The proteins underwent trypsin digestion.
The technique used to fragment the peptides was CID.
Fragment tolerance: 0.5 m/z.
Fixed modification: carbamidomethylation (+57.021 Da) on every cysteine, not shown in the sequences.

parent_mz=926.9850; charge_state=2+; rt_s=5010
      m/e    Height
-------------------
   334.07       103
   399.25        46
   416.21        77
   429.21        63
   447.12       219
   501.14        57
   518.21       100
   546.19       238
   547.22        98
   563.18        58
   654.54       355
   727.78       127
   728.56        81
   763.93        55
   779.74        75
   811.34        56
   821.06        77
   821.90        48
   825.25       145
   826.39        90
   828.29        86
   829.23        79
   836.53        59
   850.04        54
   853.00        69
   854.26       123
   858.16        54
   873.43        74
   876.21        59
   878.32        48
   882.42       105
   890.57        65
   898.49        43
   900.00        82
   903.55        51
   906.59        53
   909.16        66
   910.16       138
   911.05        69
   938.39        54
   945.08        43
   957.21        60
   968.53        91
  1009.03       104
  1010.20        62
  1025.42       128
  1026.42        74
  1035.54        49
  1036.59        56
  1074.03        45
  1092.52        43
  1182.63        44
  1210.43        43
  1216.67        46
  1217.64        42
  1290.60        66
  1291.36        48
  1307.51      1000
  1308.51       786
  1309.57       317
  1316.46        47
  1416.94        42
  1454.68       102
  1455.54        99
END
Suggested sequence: LVDAFPGQSIDFFGALR - secure
Modifications: none; Molecular formula: C87H129N21O24; Precursor mass error: +1.9 ppm; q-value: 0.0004; Precursor neutral mass: 1851.955 Da; Residues whose order the peaks leave open: L1-A4, G7-Q8, D11-F12, G14-R17
What each peak is: 416.21 is y4 | 518.21 is a5 | 546.19 is b5 | 547.22 is b5 iso1 | 563.18 is y5 | 654.54 is y12^2 | 727.78 is y13^2 | 811.34 is b8-NH3 | 825.25 is y7 | 826.39 is y7 iso1 | 828.29 is b8 | 938.39 is y8 | 1025.42 is y9 | 1026.42 is y9 iso1 | 1210.43 is y11 | 1307.51 is y12 | 1308.51 is y12 iso1 | 1454.68 is y13 | 1455.54 is y13 iso1